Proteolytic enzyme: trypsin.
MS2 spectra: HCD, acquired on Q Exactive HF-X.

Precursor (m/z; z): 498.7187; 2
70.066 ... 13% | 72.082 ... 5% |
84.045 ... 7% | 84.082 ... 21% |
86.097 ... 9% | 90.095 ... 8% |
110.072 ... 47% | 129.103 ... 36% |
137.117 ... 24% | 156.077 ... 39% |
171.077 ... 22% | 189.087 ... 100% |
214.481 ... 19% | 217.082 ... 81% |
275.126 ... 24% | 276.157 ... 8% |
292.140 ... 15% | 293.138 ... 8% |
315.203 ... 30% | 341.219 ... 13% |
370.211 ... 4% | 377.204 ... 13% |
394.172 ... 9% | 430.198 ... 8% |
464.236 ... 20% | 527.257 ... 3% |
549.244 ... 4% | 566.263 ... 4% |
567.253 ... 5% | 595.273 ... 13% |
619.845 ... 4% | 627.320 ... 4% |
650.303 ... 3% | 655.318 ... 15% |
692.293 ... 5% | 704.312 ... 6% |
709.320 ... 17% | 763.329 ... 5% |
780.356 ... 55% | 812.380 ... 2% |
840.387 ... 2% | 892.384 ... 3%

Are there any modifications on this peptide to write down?
No, nothing to report.

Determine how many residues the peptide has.
The peptide is 9 residues long.

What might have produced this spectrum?
SEANMSTEK (confident, 99%)

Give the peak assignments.
y2 +EK (276.157) | y3 +T (377.204) | y4 +S (464.236) | y5 +M (595.273) | y6 +N (709.320) | y7 +A (780.356) | b2 +SE (217.082) | y1-18 (129.103) | y6-17 (692.293) | y7-17 (763.329) | a2 (189.087) | imm. E-18 (84.045) | imm. K-17 (84.082)

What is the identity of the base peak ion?
Ion a2 is the peak at m/z 189.087: the first 2 residues (SE), charge 1+, minus CO.

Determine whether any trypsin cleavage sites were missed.
None.

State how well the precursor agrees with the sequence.
From the calculated m/z, 498.7188, an error of -0.1 ppm follows.